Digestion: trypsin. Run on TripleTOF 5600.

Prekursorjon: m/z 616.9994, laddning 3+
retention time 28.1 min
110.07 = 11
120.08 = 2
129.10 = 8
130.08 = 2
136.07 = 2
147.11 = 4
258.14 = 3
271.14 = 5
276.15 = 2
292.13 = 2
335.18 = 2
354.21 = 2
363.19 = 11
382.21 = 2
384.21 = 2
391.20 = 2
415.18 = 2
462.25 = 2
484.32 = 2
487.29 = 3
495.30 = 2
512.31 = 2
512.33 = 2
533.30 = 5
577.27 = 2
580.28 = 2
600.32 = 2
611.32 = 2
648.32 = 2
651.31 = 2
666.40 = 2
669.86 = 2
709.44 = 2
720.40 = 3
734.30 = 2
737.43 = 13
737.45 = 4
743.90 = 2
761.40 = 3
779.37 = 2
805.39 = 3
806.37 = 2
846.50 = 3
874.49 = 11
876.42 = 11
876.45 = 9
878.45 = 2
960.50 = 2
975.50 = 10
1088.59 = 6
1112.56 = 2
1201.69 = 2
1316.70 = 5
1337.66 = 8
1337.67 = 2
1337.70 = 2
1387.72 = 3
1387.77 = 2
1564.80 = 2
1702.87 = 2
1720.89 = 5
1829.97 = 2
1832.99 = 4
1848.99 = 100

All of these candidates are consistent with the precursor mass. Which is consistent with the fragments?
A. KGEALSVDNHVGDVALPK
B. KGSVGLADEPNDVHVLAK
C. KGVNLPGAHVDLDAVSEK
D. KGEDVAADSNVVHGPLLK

Candidate C: KGVNLPGAHVDLDAVSEK.

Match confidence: confident, 99%
Fragment annotation: imm(H) (110.07), y1-H2O (129.10), y1 (147.11), y2-H2O (258.14), int GVN (271.14), y2 (276.15), y3 (363.19), b4-NH3 (382.21), int DLDA (415.18), y4 (462.25), a5 (484.32), b10²⁺ (487.29), b5-NH3 (495.30), b5 (512.33), y5 (533.30), int PGAHVD (577.27), prec-NH3³⁺ (611.32), y6 (648.32), b7 (666.40), b8-NH3 (720.40), b8 (737.43), b15²⁺ (743.90), y7 (761.40), a9 (846.50), b9 (874.49), y8 (876.45), y9 (975.50), b11 (1088.59), y10 (1112.56), b12 (1201.69), b13 (1316.70), y13 (1337.67), b14 (1387.72), y15 (1564.80), b17 (1702.87), y17 (1720.89), prec (1848.99)